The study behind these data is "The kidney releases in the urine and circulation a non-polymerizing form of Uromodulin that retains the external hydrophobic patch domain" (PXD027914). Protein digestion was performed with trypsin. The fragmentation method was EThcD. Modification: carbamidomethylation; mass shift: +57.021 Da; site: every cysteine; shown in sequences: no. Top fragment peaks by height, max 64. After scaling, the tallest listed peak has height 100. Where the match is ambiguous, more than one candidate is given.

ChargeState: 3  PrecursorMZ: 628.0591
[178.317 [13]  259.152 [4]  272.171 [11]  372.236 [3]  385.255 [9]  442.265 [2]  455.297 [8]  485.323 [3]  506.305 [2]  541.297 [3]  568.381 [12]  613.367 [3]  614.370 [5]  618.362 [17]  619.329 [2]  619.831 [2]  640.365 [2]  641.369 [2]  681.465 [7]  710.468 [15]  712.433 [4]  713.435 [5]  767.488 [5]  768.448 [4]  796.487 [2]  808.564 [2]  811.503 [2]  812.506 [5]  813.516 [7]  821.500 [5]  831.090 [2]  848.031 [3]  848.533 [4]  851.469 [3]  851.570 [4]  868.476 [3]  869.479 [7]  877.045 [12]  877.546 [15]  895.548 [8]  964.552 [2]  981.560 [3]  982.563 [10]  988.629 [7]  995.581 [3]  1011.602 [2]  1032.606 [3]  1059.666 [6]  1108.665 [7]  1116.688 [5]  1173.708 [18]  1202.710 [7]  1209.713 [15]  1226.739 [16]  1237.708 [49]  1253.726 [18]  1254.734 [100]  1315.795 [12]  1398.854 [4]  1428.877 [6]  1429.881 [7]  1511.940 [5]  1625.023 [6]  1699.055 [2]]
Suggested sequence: APGVLLLLGHAGGKPLIAGK [0.75]; alternatively APGVLLLIGHAGGKPLIAGK [0.25]
Precursor neutral mass: 1881.155 Da
Marked peaks (best match): 259.152 z3, 372.236 z4, 485.323 z5, 710.468 z7, 767.488 z8, 895.548 z10, 1032.606 z11, 1202.710 z13, 1315.795 z14, 1428.877 z15, 455.297 c5, 568.381 c6, 681.465 c7, 851.570 c9, 988.629 c10, 1059.666 c11, 1116.688 c12, 1173.708 c13, 1398.854 c15, 1511.940 c16, 1625.023 c17, 848.533 c18^2+, 877.045 c19^2+, 1429.881 z15+H, 1699.055 z18+H, 877.546 c19^2+ isotope
Probably mixed in: ELAQVVEVLPR (2+, m/z 626.87): 272.171 y2, 385.255 y3, 541.297 b5, 613.367 y5, 640.365 b6, 712.433 y6, 811.503 y7, 868.476 b8, 981.560 b9